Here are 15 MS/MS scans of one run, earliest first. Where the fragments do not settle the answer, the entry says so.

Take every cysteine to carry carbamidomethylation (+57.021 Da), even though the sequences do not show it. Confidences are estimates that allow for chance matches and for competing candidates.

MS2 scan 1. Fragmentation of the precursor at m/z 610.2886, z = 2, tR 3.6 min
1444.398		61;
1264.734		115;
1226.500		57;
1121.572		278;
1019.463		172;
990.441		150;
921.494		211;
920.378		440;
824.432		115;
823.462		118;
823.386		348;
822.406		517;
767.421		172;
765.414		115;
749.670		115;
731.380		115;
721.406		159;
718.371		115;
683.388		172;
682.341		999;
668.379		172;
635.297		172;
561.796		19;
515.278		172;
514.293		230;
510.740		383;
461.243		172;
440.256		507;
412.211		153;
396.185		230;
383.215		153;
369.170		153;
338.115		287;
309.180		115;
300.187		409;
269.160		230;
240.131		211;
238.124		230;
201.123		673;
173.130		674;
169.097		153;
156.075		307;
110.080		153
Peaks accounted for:
156.075: y1
169.097: internal PA
173.130: a2
201.123: b2
269.160: y2
300.187: b3
440.256: b5-H3PO4
461.243: y10-H3PO4^2+
682.341: y7
822.406: y9-H3PO4
920.378: y9
921.494: y10-H3PO4
1019.463: y10
ID: SLVGT[+79.9663]PASSALH 70%
Measured neutral mass: 1218.563 Da

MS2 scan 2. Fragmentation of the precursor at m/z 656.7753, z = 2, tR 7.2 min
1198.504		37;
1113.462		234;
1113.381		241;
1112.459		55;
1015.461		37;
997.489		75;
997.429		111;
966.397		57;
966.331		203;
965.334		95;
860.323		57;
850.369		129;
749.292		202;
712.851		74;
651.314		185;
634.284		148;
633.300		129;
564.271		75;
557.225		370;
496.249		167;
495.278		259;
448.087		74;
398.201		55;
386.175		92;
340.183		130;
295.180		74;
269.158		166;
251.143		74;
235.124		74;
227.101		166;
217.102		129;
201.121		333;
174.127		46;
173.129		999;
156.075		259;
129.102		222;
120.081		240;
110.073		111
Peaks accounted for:
110.073: imm. H
120.081: imm. F
156.075: y1
173.129: a2
201.121: b2
227.101: internal PE
269.158: y2
340.183: internal PEL
398.201: y3
564.271: b5
633.300: b6-H2O
651.314: y6-H3PO4
749.292: y6
860.323: y7-H2O
ID: TVFSESS[+79.9663]PELH 70% or TVFSES[+79.9663]SPELH 30%
Measured neutral mass: 1311.536 Da

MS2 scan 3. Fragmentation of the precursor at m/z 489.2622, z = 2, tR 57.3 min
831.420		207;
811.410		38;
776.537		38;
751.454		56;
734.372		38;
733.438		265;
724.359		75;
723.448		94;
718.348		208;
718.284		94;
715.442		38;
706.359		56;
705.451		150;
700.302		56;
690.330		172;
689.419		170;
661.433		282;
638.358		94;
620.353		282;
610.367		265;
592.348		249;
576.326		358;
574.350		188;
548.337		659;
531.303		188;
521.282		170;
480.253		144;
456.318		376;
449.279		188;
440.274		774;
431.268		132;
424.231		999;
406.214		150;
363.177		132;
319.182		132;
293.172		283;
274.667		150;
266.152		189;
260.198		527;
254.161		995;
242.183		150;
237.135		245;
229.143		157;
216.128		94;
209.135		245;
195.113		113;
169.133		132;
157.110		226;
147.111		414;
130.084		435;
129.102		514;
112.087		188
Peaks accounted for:
112.087: imm. R-NH3
129.102: y1-H2O
130.084: y1-NH3
147.111: y1
237.135: b2-NH3
254.161: b2
260.198: y2
424.231: b4-H3PO4
440.274: precursor-H3PO4^2+
456.318: y4
480.253: precursor-H2O^2+
521.282: b5-H3PO4
620.353: b6-H3PO4
706.359: y6-H2O
723.448: y7-H3PO4
724.359: y6
733.438: b7-H3PO4
831.420: b7
ID: RPTS[+79.9663]PVLK 90% or RPT[+79.9663]SPVLK 5%
Cleavages seen: 4 of 7; Measured neutral mass: 976.510 Da

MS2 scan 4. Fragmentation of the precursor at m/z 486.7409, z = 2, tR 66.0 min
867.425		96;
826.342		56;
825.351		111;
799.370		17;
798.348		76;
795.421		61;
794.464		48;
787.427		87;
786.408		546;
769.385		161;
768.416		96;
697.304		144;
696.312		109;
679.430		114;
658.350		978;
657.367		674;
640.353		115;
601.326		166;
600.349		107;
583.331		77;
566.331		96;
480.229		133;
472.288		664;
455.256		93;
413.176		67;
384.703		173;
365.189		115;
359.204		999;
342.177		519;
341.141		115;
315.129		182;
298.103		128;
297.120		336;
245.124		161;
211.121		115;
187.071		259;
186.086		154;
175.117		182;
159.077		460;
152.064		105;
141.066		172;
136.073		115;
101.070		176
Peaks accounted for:
101.070: imm. Q
159.077: a2
175.117: y1
186.086: internal QG
187.071: b2
245.124: y2-NH3
297.120: b3-H2O
298.103: b3-NH3
315.129: b3
342.177: y3-NH3
359.204: y3
384.703: y7-H2O^2+
455.256: y4-NH3
472.288: y4
601.326: y5
658.350: y6
769.385: y7-NH3
786.408: y7
798.348: b8
ID: DAQGQ[+0.9840]LPSR 95%
Cleavages seen: 6 of 8; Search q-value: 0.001; Measured neutral mass: 971.467 Da

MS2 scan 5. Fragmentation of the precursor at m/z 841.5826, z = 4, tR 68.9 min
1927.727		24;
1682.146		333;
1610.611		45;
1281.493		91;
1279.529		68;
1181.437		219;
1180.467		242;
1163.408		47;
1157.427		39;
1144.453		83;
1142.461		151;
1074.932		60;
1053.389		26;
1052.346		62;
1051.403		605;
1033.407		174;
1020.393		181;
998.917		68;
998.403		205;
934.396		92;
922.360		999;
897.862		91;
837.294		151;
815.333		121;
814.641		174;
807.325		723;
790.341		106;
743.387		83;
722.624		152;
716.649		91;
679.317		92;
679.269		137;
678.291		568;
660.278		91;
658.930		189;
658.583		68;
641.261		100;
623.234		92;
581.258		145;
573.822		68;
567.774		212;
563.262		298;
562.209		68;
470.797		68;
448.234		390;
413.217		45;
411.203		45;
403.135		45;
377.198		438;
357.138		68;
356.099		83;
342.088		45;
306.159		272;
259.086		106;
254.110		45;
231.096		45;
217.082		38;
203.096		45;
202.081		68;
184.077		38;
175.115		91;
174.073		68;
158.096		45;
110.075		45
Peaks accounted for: nothing assigned
ID: none found
Measured neutral mass: 3362.301 Da

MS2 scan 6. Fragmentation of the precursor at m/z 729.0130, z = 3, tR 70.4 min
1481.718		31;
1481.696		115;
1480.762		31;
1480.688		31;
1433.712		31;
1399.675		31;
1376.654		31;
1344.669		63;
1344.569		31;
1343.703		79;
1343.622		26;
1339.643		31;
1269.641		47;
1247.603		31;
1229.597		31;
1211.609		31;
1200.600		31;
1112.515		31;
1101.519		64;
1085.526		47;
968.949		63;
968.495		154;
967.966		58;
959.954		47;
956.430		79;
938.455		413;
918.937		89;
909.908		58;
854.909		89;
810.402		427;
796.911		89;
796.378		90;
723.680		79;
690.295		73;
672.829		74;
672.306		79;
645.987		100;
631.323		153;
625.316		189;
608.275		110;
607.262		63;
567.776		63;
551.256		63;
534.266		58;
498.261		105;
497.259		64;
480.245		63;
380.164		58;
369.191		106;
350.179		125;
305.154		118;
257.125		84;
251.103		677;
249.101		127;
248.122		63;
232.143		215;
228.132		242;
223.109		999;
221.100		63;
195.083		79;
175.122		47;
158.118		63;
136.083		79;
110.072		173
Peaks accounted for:
110.072: imm. H
175.122: y1
223.109: a2
228.132: internal VQ
232.143: y2
251.103: b2
257.125: internal QQ
497.259: y4
551.256: y10^2+
625.316: y5
672.306: y13^2+
810.402: y7
909.908: y17-NH3^2+
938.455: y9
967.966: y18^2+
968.949: b18-NH3^2+
1101.519: y10
1229.597: y11
1247.603: b11
1343.622: y13
1480.688: y14
ID: SYVQVQHGGQYGAGQQQHGR 99%
Cleavages seen: 11 of 19; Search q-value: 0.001; Measured neutral mass: 2184.017 Da

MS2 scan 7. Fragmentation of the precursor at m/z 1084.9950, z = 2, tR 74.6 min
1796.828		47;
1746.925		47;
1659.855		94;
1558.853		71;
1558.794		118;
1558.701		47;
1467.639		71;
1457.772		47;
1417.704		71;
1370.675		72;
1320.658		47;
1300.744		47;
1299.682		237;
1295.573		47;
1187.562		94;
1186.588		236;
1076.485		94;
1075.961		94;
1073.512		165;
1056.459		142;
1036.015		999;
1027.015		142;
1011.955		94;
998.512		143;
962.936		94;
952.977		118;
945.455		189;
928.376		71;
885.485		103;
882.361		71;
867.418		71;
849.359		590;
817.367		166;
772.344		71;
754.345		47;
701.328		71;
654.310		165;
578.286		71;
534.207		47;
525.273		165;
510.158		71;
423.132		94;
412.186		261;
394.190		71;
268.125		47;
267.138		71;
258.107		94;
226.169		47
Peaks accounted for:
258.107: y2-NH3
268.125: b3-H3PO4
412.186: b5-H3PO4
423.132: b4
510.158: b5
525.273: y4
654.310: y5
701.328: b8-H3PO4
772.344: b9-H3PO4
945.455: y7
952.977: y17^2+
998.512: b11-H3PO4
1011.955: b18^2+
1036.015: precursor-H3PO4^2+
1056.459: y8-NH3
1073.512: y8
1076.485: precursor-NH3^2+
1186.588: y9
1299.682: y10
1417.704: b14-H3PO4
1457.772: y12
1558.794: y13
1659.855: y14
ID: S[+79.9663]PTGSTTSALLQQYELHQQ 98%
Cleavages seen: 12 of 18; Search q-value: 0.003; Measured neutral mass: 2167.975 Da

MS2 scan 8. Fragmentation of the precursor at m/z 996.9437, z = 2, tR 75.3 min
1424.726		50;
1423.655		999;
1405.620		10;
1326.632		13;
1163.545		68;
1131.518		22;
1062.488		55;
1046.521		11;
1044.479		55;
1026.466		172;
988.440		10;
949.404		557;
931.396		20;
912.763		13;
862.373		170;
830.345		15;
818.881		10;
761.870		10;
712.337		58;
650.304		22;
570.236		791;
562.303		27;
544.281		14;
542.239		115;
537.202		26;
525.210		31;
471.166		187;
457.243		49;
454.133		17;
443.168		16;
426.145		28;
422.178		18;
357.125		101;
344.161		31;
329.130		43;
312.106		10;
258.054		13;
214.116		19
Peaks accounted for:
258.054: b2
329.130: a3
357.125: b3
422.178: y3
443.168: a4
454.133: b4-NH3
471.166: b4
537.202: y4
542.239: a5
570.236: b5
650.304: y5
712.337: y12^2+
761.870: y13^2+
818.881: y14^2+
830.345: b7
862.373: y7
931.396: b8
949.404: y8
988.440: precursor-NH3^2+
1026.466: b9-H2O
1044.479: b9
1062.488: y9
1131.518: b10
1163.545: y10
1405.620: y12-H2O
1423.655: y12
ID: CN[-17.0265]VNVPYTISPDIDCSR 70%
Measured neutral mass: 1991.873 Da

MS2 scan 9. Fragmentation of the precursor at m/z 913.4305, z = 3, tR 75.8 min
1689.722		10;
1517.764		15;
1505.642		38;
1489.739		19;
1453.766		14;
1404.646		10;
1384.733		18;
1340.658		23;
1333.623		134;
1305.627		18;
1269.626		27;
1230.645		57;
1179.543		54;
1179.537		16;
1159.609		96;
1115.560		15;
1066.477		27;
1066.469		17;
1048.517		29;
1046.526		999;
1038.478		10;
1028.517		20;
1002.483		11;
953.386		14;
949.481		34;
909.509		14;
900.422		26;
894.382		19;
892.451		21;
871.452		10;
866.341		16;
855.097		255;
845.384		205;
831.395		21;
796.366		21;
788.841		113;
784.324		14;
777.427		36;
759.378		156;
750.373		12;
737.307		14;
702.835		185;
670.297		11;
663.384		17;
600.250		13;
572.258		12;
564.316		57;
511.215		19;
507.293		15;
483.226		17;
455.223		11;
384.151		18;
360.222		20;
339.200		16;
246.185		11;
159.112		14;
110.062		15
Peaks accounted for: nothing assigned
ID: no peptide assigned
Measured neutral mass: 2737.270 Da

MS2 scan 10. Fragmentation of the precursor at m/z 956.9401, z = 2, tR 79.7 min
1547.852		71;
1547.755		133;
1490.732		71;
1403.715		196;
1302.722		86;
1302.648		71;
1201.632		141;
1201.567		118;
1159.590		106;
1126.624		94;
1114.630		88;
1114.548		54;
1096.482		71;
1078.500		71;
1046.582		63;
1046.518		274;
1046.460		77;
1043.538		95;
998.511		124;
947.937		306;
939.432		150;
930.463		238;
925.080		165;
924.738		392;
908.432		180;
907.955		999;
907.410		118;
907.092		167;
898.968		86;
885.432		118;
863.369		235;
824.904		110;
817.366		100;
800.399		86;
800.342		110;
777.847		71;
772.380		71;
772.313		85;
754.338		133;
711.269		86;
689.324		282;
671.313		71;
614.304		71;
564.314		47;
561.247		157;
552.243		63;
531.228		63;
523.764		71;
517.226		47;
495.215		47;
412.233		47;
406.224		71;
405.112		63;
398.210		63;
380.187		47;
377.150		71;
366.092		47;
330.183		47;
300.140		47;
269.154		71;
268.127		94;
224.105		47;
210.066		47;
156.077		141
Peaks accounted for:
156.077: y1
268.127: b3-H3PO4
269.154: y2
380.187: y3-H2O
398.210: y3
405.112: b4-H2O
671.313: y5-H2O
689.324: y5
800.342: y6-NH3
817.366: y6
824.904: y15^2+
885.432: b10-H3PO4
907.955: precursor-H3PO4^2+
930.463: y7
947.937: precursor-H2O^2+
998.511: b11-H3PO4
1043.538: y8
1078.500: b11-H2O
1096.482: b11
1201.632: y10
1302.648: y11
1403.715: y12
1490.732: y13
1547.755: y14
ID: S[+79.9663]PTGSTTSALLQQYELH 99%
Cleavages seen: 13 of 16; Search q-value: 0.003; Measured neutral mass: 1911.866 Da

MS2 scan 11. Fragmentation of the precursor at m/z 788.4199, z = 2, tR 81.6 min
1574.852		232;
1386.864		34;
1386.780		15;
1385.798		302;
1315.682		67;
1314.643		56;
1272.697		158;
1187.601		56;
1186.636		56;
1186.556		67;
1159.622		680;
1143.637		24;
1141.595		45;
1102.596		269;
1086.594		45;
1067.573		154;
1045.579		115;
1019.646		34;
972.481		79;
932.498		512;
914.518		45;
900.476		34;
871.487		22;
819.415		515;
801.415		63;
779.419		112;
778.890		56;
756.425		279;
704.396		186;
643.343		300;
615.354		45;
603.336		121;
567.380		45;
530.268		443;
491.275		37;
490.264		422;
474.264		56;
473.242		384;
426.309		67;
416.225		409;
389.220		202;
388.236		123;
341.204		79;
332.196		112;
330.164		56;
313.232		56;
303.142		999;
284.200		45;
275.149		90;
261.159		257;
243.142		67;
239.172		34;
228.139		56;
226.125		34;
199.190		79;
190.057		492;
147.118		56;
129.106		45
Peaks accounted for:
388.236: y4
473.242: b6
643.343: b8
779.419: precursor-NH3^2+
932.498: y9
1045.579: y10
1102.596: y11
1141.595: y12-H2O
1159.622: y12
1187.601: b13
ID: VATGSGGLGDPFKGVGR at M+1 45%
Measured neutral mass: 1574.825 Da (M+1 peak)

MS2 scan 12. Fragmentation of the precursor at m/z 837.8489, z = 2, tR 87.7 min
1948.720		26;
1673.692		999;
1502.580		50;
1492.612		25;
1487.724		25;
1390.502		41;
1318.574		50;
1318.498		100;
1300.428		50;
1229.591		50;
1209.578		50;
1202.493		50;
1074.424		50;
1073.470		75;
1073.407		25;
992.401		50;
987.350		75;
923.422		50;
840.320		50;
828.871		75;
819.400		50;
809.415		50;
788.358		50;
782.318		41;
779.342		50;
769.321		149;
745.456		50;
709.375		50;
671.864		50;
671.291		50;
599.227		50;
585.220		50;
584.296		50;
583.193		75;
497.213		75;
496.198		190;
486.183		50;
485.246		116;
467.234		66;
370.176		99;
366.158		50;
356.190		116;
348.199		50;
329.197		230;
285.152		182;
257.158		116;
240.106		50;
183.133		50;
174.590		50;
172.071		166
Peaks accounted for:
172.071: b2
257.158: a3
285.152: b3
329.197: y3
356.190: b4
485.246: y5-H3PO4
496.198: y4
769.321: y7
788.358: precursor-H3PO4^2+
992.401: b10
1073.470: b11-H2O
1074.424: b11-NH3
1318.498: y12
ID: GNIADSEM[+15.9949]ASVSS[+79.9663]PGR at M+1 80% or GNIADSEM[+15.9949]ASVS[+79.9663]SPGR at M+1 5%
Measured neutral mass: 1673.683 Da (M+1 peak)

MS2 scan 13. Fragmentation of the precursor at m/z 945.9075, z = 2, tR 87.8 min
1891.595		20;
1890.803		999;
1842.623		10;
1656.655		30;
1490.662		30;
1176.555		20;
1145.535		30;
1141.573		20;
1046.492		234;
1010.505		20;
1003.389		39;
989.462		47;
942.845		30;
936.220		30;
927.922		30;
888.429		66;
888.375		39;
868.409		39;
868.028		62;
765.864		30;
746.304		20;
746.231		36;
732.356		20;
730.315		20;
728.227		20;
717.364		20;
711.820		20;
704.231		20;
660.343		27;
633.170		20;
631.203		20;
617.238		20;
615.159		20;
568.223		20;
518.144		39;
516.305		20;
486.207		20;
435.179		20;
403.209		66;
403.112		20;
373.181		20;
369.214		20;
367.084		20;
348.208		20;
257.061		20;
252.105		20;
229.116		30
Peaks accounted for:
229.116: b2
403.112: internal DN[+0.9840]GD
403.209: y5
660.343: y8
717.364: y9
728.227: b7-H2O
888.429: y12
989.462: y13
1003.389: b10
1046.492: y14
1490.662: y18
1890.803: precursor
ID: IDN[+0.9840]GDDDVGTGGGGGSLGGGGR 90%
Cleavages seen: 8 of 21; Measured neutral mass: 1889.800 Da

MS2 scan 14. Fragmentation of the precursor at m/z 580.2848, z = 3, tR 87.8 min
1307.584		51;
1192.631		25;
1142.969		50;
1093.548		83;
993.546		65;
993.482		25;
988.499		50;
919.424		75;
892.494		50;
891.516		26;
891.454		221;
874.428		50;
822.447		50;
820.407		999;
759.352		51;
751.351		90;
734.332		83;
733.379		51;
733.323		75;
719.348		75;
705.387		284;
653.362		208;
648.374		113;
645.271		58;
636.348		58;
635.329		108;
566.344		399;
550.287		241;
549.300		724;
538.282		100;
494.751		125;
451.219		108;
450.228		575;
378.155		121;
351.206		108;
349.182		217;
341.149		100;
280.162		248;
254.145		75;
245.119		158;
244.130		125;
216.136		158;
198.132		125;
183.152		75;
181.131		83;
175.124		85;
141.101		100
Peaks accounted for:
216.136: b2
349.182: y3
450.228: y4
451.219: b9-H2O^2+
494.751: y10^2+
538.282: y11^2+
549.300: y5
648.374: y6
653.362: b7-H3PO4
705.387: y7
733.323: b7-H2O
751.351: b7
820.407: y8
874.428: y9-NH3
891.454: y9
919.424: b9
988.499: y10
993.482: b11-H3PO4
ID: SKS[+79.9663]PIASPAN[+0.9840]GVVTSSR 90%
Cleavages seen: 10 of 16; Measured neutral mass: 1737.833 Da

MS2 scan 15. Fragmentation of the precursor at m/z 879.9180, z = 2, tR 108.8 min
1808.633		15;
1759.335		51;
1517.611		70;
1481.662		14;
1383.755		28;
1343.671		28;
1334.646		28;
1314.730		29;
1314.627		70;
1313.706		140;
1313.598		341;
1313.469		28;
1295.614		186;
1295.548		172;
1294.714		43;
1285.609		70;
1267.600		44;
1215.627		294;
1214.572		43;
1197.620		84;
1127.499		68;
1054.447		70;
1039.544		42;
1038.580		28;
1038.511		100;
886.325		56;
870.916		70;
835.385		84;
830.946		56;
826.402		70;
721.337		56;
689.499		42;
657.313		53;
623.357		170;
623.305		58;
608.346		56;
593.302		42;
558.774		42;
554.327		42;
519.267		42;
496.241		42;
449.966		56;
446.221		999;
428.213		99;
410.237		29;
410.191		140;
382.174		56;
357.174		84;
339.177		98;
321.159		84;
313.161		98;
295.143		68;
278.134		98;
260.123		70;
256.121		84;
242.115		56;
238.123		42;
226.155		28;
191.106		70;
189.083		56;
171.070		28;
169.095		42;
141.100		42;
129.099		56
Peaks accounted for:
141.100: internal PA-CO
169.095: internal PA
191.106: y2
260.123: y3-H2O
278.134: y3
357.174: internal PAST
428.213: y5-H2O
446.221: y5
496.241: internal PPDSV
554.327: b5
623.357: b6-H3PO4
657.313: b12^2+
721.337: b6
826.402: y9-H2O
830.946: precursor-H3PO4^2+
835.385: b16^2+
870.916: precursor-H2O^2+
1038.511: y11
1127.499: b10
1215.627: b12-H3PO4
1285.609: a12
1295.614: b12-H2O
1313.598: b12
ID: KLPSQS[+79.9663]PPPDSVPASTA 90%
Cleavages seen: 7 of 16; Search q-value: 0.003; Measured neutral mass: 1757.821 Da

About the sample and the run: Conditions of this sample: organism: Hordeum vulgare; material: seed embryo; extract: phosphopeptide enrichment (HAMMOC). The digest was prepared with trypsin. Data acquired on TripleTOF 5600.